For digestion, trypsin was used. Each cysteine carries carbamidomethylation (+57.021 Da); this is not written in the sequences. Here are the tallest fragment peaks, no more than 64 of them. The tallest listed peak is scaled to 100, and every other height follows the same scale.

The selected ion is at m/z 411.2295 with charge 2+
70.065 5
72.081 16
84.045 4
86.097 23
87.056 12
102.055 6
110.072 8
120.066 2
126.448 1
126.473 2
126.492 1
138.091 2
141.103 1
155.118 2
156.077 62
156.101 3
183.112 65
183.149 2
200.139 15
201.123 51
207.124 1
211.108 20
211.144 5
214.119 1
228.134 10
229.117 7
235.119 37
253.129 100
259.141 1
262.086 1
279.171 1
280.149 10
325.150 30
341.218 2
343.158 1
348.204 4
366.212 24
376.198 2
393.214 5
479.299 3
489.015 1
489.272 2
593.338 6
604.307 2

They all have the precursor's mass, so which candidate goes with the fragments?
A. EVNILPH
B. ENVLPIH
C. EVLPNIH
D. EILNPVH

Option A: EVNILPH. Matching the b and y ions to the spectrum gives 7 for A, 4 for B, 3 for C and 1 for D.

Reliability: confident
Fragment ions:
* 253.13 = y2
* 156.08 = y1
* 201.12 = a2
* 235.12 = y2-H2O
* 325.15 = b3-H2O
* 366.21 = y3
* 86.10 = imm(L/I)
* 211.11 = b2-H2O
* 72.08 = imm(V)
* 200.14 = internal NI-CO
* 87.06 = imm(N)
* 228.13 = internal NI
* 110.07 = imm(H)
* 229.12 = b2
* 593.34 = y5
* 102.06 = a1
* 211.14 = internal LP
* 70.07 = imm(P)
* 84.05 = imm(E-H2O)
* 348.20 = y3-H2O
* 479.30 = y4
* 341.22 = internal NIL
* 183.15 = internal LP-CO
* 343.16 = b3
* 214.12 = internal VN